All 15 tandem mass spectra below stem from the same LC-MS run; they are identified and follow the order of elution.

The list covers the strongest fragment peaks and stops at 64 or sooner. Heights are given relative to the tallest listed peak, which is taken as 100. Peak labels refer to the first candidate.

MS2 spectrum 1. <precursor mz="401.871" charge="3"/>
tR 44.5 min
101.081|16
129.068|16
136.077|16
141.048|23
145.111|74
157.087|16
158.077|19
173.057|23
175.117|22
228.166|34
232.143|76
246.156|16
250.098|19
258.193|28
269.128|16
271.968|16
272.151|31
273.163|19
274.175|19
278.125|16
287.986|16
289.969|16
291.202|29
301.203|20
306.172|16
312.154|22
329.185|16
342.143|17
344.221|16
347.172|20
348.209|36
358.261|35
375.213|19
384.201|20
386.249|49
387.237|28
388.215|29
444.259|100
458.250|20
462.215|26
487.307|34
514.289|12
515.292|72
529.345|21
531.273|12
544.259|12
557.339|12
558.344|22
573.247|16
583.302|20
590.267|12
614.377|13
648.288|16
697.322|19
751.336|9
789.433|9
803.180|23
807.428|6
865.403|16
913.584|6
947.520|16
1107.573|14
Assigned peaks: {"y1 +R": 175.117, "y2 +G": 232.143, "y3 +D": 347.172, "b1 +(+144.10)-L": 258.193, "b2 +E": 387.237, "b3 +G": 444.259, "b4 +L": 557.339, "a4": 529.345, "tag ion": 145.111}
Interpretation: (+144.10)-LEGLGQDDGR
ID confidence: 0.99
Molecular formula: C46[13C]3H82N15[15N]O19 | Protein match: 5-methyltetrahydropteroyltriglutamate--homocysteine methyltransferase (metE, B5ELU7) | Species: Acidithiobacillus ferrooxidans | Stretches of unproven order: G5-D7

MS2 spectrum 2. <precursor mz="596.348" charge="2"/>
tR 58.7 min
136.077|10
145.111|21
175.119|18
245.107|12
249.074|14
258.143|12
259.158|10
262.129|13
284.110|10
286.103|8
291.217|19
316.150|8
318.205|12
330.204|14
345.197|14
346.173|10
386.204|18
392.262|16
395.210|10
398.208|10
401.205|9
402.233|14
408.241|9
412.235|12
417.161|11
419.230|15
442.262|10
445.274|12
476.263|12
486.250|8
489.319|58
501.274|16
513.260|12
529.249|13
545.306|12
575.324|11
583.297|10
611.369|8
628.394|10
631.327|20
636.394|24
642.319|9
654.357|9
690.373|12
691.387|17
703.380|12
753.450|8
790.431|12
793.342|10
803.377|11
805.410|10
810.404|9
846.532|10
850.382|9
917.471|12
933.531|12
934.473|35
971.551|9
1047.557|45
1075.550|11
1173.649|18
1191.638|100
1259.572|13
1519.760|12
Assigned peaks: {"y1 +K(+144.10)": 291.217, "y2 +T": 392.262, "y3 +P": 489.319, "y4 +F": 636.394, "y6 +PI": 846.532, "b1 +(+144.10)-N": 259.158, "b5": 703.380, "tag ion": 145.111}
Interpretation: (+144.10)-NSPIFPTK(+144.10)
ID confidence: 0.90
Molecular formula: C50[13C]6H90N12[15N]2O14 | Protein match: Outer membrane protein assembly factor BamA (bamA, A0A2W1KR75) | Species: Acidithiobacillus ferrooxidans | Stretches of unproven order: P3-I4

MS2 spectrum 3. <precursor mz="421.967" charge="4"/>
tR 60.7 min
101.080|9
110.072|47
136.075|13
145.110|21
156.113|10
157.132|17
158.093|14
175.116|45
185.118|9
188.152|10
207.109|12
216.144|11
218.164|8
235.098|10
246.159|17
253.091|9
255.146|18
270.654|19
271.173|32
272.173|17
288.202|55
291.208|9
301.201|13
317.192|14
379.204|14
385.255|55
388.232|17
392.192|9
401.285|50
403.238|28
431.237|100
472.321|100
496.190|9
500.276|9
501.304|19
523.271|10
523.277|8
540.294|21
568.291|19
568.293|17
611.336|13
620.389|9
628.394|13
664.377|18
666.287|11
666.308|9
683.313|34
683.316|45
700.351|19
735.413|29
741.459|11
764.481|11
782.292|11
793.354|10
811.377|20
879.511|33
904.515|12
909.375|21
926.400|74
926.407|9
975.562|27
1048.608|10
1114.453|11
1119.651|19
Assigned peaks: {"y1 +R": 175.116, "y2 +I": 288.202, "y3 +I": 401.285, "y4 +A": 472.321, "b1 +(+144.10)-T": 246.159, "b2 +A": 317.192, "b3 +N": 431.237, "b4 +H": 568.293, "b5 +D": 683.316, "b6 +Q": 811.377, "b7 +D": 926.407, "b9 +MG": 1114.453, "y1-NH3": 158.093, "y2-NH3": 271.173, "b5-NH3": 666.287, "b6-H2O": 793.354, "b7-NH3": 909.375, "a1": 218.164, "a3": 403.238, "internal HD": 253.091, "imm. H": 110.072, "tag ion": 145.110}
Interpretation: (+144.10)-TANHDQDMGVAIIR
ID confidence: 0.99
Molecular formula: C67[13C]3H117N22[15N]O23S | Protein match: Chaperonin GroEL (groEL, B5EN19) | Species: Acidithiobacillus ferrooxidans | Stretches of unproven order: M8-G9

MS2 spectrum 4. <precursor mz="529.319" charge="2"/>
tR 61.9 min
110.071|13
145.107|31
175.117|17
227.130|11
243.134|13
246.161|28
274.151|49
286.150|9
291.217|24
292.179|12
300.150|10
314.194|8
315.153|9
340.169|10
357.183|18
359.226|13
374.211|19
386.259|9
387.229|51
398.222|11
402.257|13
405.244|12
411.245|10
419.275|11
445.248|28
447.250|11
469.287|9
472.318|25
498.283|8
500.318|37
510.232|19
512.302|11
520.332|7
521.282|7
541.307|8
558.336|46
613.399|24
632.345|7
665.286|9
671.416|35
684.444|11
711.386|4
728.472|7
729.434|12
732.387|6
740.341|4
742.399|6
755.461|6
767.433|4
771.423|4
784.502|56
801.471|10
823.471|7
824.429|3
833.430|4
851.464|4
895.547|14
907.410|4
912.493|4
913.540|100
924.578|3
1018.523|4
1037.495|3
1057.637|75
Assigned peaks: {"y1 +R": 175.117, "y3 +AQ": 374.211, "y4 +A": 445.248, "y5 +I": 558.336, "y6 +L": 671.416, "y7 +L": 784.502, "b1 +(+144.10)-E": 274.151, "b2 +L": 387.229, "b3 +L": 500.318, "b4 +I": 613.399, "b5 +A": 684.444, "b6 +A": 755.461, "y2-NH3": 286.150, "y3-NH3": 357.183, "y5-NH3": 541.307, "a1": 246.161, "a3": 472.318, "prec-H2O^2": 520.332, "prec": 1057.637, "tag ion": 145.107}
Interpretation: (+144.10)-ELLIAAQR
ID confidence: 0.99
Molecular formula: C44[13C]3H84N13[15N]O13 | Protein match: Formate-dependent phosphoribosylglycinamide formyltransferase (purT, A0A2W1K090) | Species: Acidithiobacillus ferrooxidans | Stretches of unproven order: none

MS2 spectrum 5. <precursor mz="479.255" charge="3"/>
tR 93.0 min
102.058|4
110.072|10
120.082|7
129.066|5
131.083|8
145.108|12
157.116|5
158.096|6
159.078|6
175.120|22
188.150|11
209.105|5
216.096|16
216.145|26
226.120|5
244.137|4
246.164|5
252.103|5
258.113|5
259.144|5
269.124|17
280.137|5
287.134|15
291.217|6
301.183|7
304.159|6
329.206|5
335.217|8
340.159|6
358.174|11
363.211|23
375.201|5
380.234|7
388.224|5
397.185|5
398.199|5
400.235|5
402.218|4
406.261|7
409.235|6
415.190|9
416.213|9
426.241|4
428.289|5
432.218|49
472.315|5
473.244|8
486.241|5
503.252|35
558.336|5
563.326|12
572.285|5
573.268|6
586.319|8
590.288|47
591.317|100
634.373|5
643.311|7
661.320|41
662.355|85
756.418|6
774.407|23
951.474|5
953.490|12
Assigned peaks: {"y1 +R": 175.120, "y2 +E": 304.159, "y3 +A": 375.201, "y4 +G": 432.218, "y5 +A": 503.252, "y6 +S": 590.288, "y7 +A": 661.320, "y8 +L": 774.407, "b1 +(+144.10)-A": 216.145, "b2 +F": 363.211, "b4 +DI": 591.317, "b5 +A": 662.355, "y2-NH3": 287.134, "y3-NH3": 358.174, "y4-NH3": 415.190, "y6-H2O": 572.285, "y6-NH3": 573.268, "y7-H2O": 643.311, "a1": 188.150, "a2": 335.217, "a4": 563.326, "internal AG": 129.066, "internal SAG": 216.096, "imm. F": 120.082, "tag ion": 145.108}
Interpretation: (+144.10)-AFDIALASAGAER
ID confidence: 0.99
Molecular formula: C60[13C]3H102N17[15N]O20 | Protein match: Sulfite reductase [NADPH] flavoprotein alpha-component (DN052_11835, A0A2W1K3P6) | Species: Acidithiobacillus ferrooxidans | Stretches of unproven order: D3-I4

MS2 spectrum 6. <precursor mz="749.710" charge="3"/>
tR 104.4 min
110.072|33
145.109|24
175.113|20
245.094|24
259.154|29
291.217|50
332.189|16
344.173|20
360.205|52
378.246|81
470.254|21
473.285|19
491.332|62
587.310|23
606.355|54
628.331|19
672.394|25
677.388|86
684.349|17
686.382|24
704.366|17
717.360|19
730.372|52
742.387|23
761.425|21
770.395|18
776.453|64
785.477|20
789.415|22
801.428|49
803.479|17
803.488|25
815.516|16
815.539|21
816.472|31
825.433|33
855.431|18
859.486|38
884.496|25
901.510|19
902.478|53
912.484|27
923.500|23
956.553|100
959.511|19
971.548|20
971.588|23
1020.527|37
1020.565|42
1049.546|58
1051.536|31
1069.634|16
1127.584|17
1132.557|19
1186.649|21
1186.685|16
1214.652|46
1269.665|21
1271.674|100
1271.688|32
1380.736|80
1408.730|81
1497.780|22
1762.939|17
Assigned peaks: {"y3 +QGR": 360.205, "y7": 730.372, "y8 +A": 801.428, "y9 +T": 902.478, "y10 +F": 1049.546, "b5": 803.488, "b7 +VC(+45.99)": 1051.536, "b5-H2O": 785.477, "tag ion": 145.109}
Interpretation: (+144.10)-K(+144.10)TPSTVC(+45.99)M(+15.99)FTAGALEQGR
ID confidence: 0.90
Molecular formula: C89[13C]6H159N25[15N]2O29S3 | Stretches of unproven order: K1-T5, V6-C7, G12-E15, Q16-R18

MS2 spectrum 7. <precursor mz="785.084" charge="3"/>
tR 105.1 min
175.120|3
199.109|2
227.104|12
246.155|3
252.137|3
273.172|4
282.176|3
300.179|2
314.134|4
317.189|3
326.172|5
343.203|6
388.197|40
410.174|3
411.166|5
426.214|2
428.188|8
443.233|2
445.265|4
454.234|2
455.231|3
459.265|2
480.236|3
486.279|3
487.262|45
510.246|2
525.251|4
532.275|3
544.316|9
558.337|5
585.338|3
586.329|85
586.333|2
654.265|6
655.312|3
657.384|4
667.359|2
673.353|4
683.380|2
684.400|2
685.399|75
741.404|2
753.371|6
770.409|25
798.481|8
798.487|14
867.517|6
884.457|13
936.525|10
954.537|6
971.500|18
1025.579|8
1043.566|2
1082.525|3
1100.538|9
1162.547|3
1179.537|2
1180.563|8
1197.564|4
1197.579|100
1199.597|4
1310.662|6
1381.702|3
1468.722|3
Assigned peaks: {"y1 +R": 175.120, "y2 +A": 246.155, "y3 +A": 317.189, "y5 +VQ": 544.316, "y6 +E": 673.353, "y7 +P": 770.409, "y8 +N": 884.457, "y9 +S": 971.500, "y10 +E": 1100.538, "y11 +P": 1197.579, "y12 +I": 1310.662, "y13 +A": 1381.702, "y14 +S": 1468.722, "b2 +(+144.10)-GA": 273.172, "b3 +D": 388.197, "b4 +V": 487.262, "b5 +V": 586.333, "b6 +V": 685.399, "b7 +I": 798.487, "b10 +SSA": 1043.566, "y10-H2O": 1082.525, "y11-NH3": 1180.563, "b8-H2O": 867.517, "b9-H2O": 954.537, "b10-H2O": 1025.579, "a4": 459.265, "a5": 558.337, "internal PES": 314.134, "internal PEV": 326.172}
Interpretation: (+144.10)-GADVVVISSAIPESNPEVQAAR
ID confidence: 0.99
Molecular formula: C98[13C]3H169N28[15N]O35 | Protein match: UDP-N-acetylmuramate--L-alanine ligase (murC, B5ELC2) | Species: Acidithiobacillus ferrooxidans | Stretches of unproven order: G1-A2, V18-Q19

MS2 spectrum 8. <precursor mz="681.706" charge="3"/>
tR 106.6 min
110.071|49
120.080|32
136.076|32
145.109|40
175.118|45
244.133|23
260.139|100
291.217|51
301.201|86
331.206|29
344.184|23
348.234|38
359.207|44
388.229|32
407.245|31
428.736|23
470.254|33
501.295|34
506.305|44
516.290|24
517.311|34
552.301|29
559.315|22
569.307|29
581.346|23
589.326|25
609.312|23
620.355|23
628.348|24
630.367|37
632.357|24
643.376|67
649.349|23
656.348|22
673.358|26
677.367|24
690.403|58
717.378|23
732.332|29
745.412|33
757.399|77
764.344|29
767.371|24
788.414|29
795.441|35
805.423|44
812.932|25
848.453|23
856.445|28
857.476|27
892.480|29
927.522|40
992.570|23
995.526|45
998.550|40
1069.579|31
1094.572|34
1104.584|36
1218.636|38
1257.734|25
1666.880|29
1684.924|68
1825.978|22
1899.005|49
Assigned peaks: {"y1 +R": 175.118, "y5": 690.403, "y6 +D": 805.423, "y8 +WL": 1104.584, "y13": 1684.924, "b1 +(+144.10)-D": 260.139, "b2 +V": 359.207, "b10^2": 677.367, "y6-NH3": 788.414, "a2": 331.206, "internal DAGK(+144.10)": 516.290, "tag ion": 145.109}
Interpretation: (+144.10)-DVPLVRDWLDAGK(+144.10)DR
ID confidence: 0.90
Molecular formula: C85[13C]6H147N25[15N]2O26 | Protein match: Phosphoglycerate kinase (pgk, B5ERJ0) | Species: Acidithiobacillus ferrooxidans | Stretches of unproven order: P3-D7, W8-L9, A11-D14

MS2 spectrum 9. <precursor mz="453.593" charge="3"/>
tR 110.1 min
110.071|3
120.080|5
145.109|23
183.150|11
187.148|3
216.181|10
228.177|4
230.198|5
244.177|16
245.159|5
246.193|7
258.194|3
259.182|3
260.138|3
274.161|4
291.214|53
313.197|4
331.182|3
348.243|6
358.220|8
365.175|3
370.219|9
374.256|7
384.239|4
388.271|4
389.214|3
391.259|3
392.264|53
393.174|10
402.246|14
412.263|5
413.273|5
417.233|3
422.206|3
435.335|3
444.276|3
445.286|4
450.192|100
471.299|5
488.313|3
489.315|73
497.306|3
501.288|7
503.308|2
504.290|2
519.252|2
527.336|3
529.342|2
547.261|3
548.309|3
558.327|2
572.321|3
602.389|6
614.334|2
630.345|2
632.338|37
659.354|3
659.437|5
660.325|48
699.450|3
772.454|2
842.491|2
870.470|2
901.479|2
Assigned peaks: {"y1 +K(+144.10)": 291.214, "y2 +T": 392.264, "y3 +P": 489.315, "y3^2": 245.159, "y4 +L": 602.389, "y5 +P": 699.450, "b1 +(+144.10)-V": 244.177, "b2 +C(+45.99)": 393.174, "b3 +G": 450.192, "b5 +PI": 660.325, "b7 +PL": 870.470, "y2-H2O": 374.256, "y3-H2O": 471.299, "a1": 216.181, "a2": 365.175, "a3": 422.206, "a5": 632.338, "tag ion": 145.109}
Interpretation: (+144.10)-VC(+45.99)GPIPLPTK(+144.10)
ID confidence: 0.99
Molecular formula: C56[13C]6H107N13[15N]2O14S2 | Protein match: Small ribosomal subunit protein uS10 (rpsJ, B5ELX8) | Species: Acidithiobacillus ferrooxidans | Stretches of unproven order: P4-I5

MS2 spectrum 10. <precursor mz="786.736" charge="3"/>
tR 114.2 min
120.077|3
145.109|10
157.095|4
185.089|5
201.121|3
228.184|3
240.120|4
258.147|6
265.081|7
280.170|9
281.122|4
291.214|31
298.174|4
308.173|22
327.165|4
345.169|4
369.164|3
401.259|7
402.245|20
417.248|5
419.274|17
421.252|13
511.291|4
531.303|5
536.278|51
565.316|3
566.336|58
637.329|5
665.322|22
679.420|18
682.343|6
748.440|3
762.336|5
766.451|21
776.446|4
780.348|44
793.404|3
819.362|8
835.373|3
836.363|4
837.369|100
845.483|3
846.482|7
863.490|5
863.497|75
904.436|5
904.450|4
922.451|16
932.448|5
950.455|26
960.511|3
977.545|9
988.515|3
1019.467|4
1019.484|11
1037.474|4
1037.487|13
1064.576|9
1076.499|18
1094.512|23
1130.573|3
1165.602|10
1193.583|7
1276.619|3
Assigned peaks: {"y1 +K(+144.10)": 291.214, "y2 +Q": 419.274, "y3 +F": 566.336, "y4 +I": 679.420, "y5 +S": 766.451, "y6 +P": 863.497, "y7 +N": 977.545, "y8 +S": 1064.576, "b1 +(+144.10)-Y": 308.173, "b2 +I": 421.252, "b3 +D": 536.278, "b4 +E": 665.322, "b5 +D": 780.348, "b6 +G": 837.369, "b7 +I": 950.455, "b8 +S": 1037.487, "b9 +G": 1094.512, "b10 +V": 1193.583, "y2-H2O": 401.259, "y2-NH3": 402.245, "y5-H2O": 748.440, "y6-H2O": 845.483, "y6-NH3": 846.482, "y7-NH3": 960.511, "b5-H2O": 762.336, "b6-H2O": 819.362, "b7-H2O": 932.448, "b8-H2O": 1019.484, "b9-H2O": 1076.499, "b11-H2O": 1276.619, "a1": 280.170, "a4": 637.329, "internal GV": 157.095, "internal PS": 185.089, "internal IS": 201.121, "internal PSI": 298.174, "tag ion": 145.109}
Interpretation: (+144.10)-YIDEDGISGVTSNPSIFQK(+144.10)
ID confidence: 0.99
Molecular formula: C99[13C]6H164N24[15N]2O35 | Protein match: Transaldolase (tal, A0A2W1K779) | Species: Acidithiobacillus ferrooxidans | Stretches of unproven order: none

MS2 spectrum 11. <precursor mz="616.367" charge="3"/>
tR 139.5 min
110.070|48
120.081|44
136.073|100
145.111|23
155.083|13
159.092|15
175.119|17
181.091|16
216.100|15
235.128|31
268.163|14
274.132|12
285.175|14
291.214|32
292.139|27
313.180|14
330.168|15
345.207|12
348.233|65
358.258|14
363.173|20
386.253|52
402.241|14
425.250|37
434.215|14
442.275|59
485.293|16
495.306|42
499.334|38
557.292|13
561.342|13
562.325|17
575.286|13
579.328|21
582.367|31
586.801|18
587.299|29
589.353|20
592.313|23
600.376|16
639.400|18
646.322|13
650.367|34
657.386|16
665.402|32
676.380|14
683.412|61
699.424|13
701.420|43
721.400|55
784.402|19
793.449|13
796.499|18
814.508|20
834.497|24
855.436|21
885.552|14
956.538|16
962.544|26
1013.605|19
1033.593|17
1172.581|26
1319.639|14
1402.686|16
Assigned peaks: {"y1 +R": 175.119, "y4 +PGL": 442.275, "y5 +H": 579.328, "y6 +A": 650.367, "y7 +A": 721.400, "y8 +I": 834.497, "y9 +Q": 962.544, "y10 +A": 1033.593, "b3 +(+144.10)-IGA": 386.253, "b4 +L": 499.334, "b5 +T": 600.376, "b6 +T": 701.420, "b7 +L": 814.508, "b8 +A": 885.552, "b9 +Q": 1013.605, "y4-NH3": 425.250, "b5-H2O": 582.367, "b6-H2O": 683.412, "b7-H2O": 796.499, "a3": 358.258, "internal PGL": 268.163, "internal HPG": 292.139, "internal AHPG": 363.173, "imm. H": 110.070}
Interpretation: (+144.10)-IGALTTLAQIAAHPGLR
ID confidence: 0.99
Molecular formula: C80[13C]3H143N24[15N]O22 | Protein match: Xanthine dehydrogenase family protein subunit M (DN052_03620, A0A2W1KI76) | Species: Acidithiobacillus ferrooxidans | Stretches of unproven order: I1-A3, P14-L16

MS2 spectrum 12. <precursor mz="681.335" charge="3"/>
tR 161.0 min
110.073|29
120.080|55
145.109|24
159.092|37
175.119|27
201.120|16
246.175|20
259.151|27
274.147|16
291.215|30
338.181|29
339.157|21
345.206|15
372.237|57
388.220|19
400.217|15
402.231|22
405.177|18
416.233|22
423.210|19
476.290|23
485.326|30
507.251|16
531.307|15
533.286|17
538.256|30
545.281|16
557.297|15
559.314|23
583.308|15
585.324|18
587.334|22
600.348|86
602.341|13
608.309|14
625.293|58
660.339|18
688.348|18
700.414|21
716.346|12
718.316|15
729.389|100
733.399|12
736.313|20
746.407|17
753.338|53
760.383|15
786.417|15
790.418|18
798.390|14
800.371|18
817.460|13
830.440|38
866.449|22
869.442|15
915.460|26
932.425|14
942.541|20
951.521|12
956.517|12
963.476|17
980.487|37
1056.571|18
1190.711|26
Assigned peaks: {"y1 +R": 175.119, "y2 +Y": 338.181, "y4 +AE": 538.256, "y5 +S": 625.293, "y7 +LQ": 866.449, "y8 +N": 980.487, "b1 +(+144.10)-N": 259.151, "b2 +L": 372.237, "b3 +L": 485.326, "b4 +D": 600.348, "b5 +E": 729.389, "b6 +W": 915.460, "y6-NH3": 736.313, "internal LQSA": 400.217, "imm. F": 120.080, "imm. W": 159.092, "tag ion": 145.109}
Interpretation: (+144.10)-NLLDEWFNLQSAEYR
ID confidence: 0.99
Molecular formula: C90[13C]3H136N23[15N]O28 | Protein match: Phosphoesterase (DN052_12190, A0A2W1KD48) | Species: Acidithiobacillus ferrooxidans | Stretches of unproven order: L9-Q10, A12-E13

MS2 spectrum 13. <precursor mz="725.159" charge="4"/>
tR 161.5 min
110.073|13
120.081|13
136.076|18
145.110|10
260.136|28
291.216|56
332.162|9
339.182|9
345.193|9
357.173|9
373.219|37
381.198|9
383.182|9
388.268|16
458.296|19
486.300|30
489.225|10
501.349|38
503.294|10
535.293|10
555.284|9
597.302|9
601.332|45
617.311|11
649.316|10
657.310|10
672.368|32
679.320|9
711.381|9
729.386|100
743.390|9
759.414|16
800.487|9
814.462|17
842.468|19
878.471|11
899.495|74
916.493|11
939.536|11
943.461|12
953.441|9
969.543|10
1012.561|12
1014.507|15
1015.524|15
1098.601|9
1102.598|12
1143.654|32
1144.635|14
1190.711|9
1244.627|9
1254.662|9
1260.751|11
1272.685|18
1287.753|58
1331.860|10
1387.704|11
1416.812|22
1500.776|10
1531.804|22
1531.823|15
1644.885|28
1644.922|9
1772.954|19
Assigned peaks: {"y1 +K(+144.10)": 291.216, "y3 +PL": 501.349, "y6 +EGL": 800.487, "y9 +AYR": 1190.711, "y10 +P": 1287.753, "y11 +E": 1416.812, "y12 +D": 1531.823, "y13 +I": 1644.922, "y14 +Q": 1772.954, "b1 +(+144.10)-D": 260.136, "b2 +L": 373.219, "b3 +I": 486.300, "b4 +D": 601.332, "b5 +A": 672.368, "b6 +G": 729.386, "b7 +I": 842.468, "b8 +G": 899.495, "b9 +I": 1012.561, "y14-NH3^2": 878.471, "b6-H2O": 711.381, "internal PAY": 332.162, "imm. Y": 136.076, "tag ion": 145.110}
Interpretation: (+144.10)-DLIDAGIGIIQIDEPAYREGLPLK(+144.10)
ID confidence: 0.99
Molecular formula: C126[13C]6H217N31[15N]2O39 | Protein match: 5-methyltetrahydropteroyltriglutamate--homocysteine methyltransferase (metE, B5ELU7) | Species: Acidithiobacillus ferrooxidans | Stretches of unproven order: A16-R18, E19-L21, P22-L23

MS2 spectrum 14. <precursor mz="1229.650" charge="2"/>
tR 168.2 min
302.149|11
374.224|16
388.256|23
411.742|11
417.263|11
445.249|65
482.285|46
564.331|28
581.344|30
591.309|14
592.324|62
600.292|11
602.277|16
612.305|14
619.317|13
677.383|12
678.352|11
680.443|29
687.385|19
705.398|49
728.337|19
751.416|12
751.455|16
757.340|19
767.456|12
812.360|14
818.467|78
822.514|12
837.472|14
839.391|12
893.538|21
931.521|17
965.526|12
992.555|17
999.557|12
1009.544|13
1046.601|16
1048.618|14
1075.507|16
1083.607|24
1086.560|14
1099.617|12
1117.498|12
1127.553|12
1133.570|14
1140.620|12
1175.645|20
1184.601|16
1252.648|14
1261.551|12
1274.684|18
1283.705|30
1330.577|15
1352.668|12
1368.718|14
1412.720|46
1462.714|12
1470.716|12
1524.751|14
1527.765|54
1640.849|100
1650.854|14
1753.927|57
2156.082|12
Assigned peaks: {"y8": 818.467, "y11 +THQ": 1184.601, "y12 +V": 1283.705, "y13 +E": 1412.720, "y14 +D": 1527.765, "y16 +LI": 1753.927, "b4": 445.249, "b5 +F": 592.324, "b6 +I": 705.398, "b9 +LID": 1046.601, "b10 +E": 1175.645, "b14": 1640.849, "b6-H2O": 687.385, "a5": 564.331}
Interpretation: (+144.10)-ATGAFILIDEVTHQTVAAGMIR
ID confidence: 0.90
Molecular formula: C106[13C]3H180N29[15N]O32S | Protein match: sulfate adenylyltransferase (DN052_11855, A0A2W1KH45) | Species: Acidithiobacillus ferrooxidans | Stretches of unproven order: A1-A4, T12-Q14, T15-R22

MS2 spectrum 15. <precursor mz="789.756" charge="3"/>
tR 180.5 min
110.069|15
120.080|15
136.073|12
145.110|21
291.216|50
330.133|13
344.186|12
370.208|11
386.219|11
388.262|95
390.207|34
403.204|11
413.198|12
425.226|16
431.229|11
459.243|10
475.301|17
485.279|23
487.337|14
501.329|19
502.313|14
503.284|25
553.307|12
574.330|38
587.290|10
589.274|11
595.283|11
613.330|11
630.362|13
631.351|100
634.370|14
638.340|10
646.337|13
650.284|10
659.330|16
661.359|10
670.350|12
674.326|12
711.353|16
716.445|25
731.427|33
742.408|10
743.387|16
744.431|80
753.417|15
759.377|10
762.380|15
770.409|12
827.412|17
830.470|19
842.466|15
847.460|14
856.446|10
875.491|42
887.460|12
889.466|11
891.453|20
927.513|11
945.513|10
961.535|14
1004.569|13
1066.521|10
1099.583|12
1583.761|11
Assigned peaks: {"y1 +K(+144.10)": 291.216, "y2 +P": 388.262, "y5 +TEL": 731.427, "y7 +MV": 961.535, "b3 +(+144.10)-ASS": 390.207, "b4 +I": 503.284, "b5 +A": 574.330, "b6 +G": 631.351, "b7 +L": 744.431, "b8 +M(+15.99)": 891.453, "b9 +I": 1004.569, "b4-H2O": 485.279, "b6-H2O": 613.330, "internal GLM(+15.99)I": 431.229, "tag ion": 145.110}
Interpretation: (+144.10)-ASSIAGLM(+15.99)ITTEAMVTELPK(+144.10)
ID confidence: 0.90
Molecular formula: C97[13C]6H179N23[15N]2O33S2 | Protein match: Chaperonin GroEL (groEL, B5EN19) | Species: Acidithiobacillus ferrooxidans | Stretches of unproven order: A1-S3, T10-A13, M14-V15, T16-L18

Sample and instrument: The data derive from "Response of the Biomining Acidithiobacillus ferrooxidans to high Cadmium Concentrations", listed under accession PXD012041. Species of origin: Acidithiobacillus ferrooxidans ATCC 53993. Sample details: strain: ATCC 53993; material: cells; itraq mix: control (114), adapted to 100 mM CdSO4 (115), 60 min shock in 75 mM CdSO4 (116). Proteins were subjected to digestion with trypsin. The measurements were made on TripleTOF 5600.